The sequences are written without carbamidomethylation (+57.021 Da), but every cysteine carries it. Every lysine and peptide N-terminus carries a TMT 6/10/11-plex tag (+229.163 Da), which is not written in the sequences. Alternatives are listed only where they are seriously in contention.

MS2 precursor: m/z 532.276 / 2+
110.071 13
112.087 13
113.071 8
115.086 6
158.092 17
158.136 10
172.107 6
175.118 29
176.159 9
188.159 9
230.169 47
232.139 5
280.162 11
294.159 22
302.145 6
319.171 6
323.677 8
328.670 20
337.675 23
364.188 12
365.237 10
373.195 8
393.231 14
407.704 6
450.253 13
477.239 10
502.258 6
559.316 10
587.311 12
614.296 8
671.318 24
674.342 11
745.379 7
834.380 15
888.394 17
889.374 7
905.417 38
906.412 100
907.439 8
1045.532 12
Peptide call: YGHSASGR
Assignment confidence: 0.99
Mods: only the fixed ones
Molecular formula: C42[13C]4H71N14[15N]O14
Intensity explained: 52%
Cleavages seen: 7 of 7
From protein: Deleted in malignant brain tumors 1 protein-like (NEMVEDRAFT_v1g199744, A7RNK2)
Position in protein: 83-90
Measured neutral mass: 1062.537 Da
Order not shown by the fragments: none
Assignments: 175.118: y1, 232.139: y2, 319.171: y3, 477.239: y5, 614.296: y6, 671.318: y7, 393.231: b1, 450.253: b2, 587.311: b3, 674.342: b4, 337.675: b4++, 745.379: b5, 373.195: b5++, 158.092: y1-NH3, 302.145: y3-NH3, 328.670: b4-H2O++, 364.188: b5-H2O++, 407.704: b6-H2O++, 365.237: a1, 559.316: a3, 110.071: immonium H, 112.087: immonium R-NH3, 230.169: cleaved tag

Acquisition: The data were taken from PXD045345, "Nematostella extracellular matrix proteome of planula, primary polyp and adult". The origin of the sample is Nematostella vectensis. Sample details: material: decellularized mesoglea (extracellular matrix). Digestion was done with trypsin. Instrument used: Q Exactive.